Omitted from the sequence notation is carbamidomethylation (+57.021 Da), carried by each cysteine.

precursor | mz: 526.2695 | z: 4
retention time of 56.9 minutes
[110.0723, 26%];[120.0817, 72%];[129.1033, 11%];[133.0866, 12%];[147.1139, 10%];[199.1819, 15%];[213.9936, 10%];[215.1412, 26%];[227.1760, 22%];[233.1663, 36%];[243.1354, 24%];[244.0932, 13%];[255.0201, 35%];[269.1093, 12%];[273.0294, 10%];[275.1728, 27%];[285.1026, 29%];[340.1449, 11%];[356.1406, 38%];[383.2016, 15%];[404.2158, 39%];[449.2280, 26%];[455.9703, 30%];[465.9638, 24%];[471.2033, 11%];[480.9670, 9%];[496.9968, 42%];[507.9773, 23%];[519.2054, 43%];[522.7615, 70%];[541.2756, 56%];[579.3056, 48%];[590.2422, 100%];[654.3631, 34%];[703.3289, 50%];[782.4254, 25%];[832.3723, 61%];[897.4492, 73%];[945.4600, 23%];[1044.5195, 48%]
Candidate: M[Oxidation]HAYALELLFDQLHEGAK
P(correct): 0.99
Other candidates: none close
Mods: oxidation on M1
Theoretical neutral mass: 2101.0303 Da
Matched intensity: 79%
Protein's organism: Homo sapiens
Stretches of unproven order: M1-H2, G16-A17
Interpreted peaks:
590.2422  b5
897.4492  y8
120.0817  immonium F
522.7615  y9++
832.3723  b7
541.2756  y5
703.3289  b6
579.3056  y10++
1044.5195  y9
519.2054  b4
404.2158  y4
356.1406  b3
654.3631  y6
285.1026  b2
275.1728  y3
449.2280  y8++
110.0723  immonium H
215.1412  int. LE-CO
782.4254  y7
243.1354  int. LE
945.4600  b8
227.1760  int. LL
199.1819  int. LL-CO
383.2016  y7-NH3++
244.0932  int. DQ
129.1033  y1-H2O
147.1139  y1

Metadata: The sample originates from Homo sapiens. The technique used to fragment the peptides was HCD.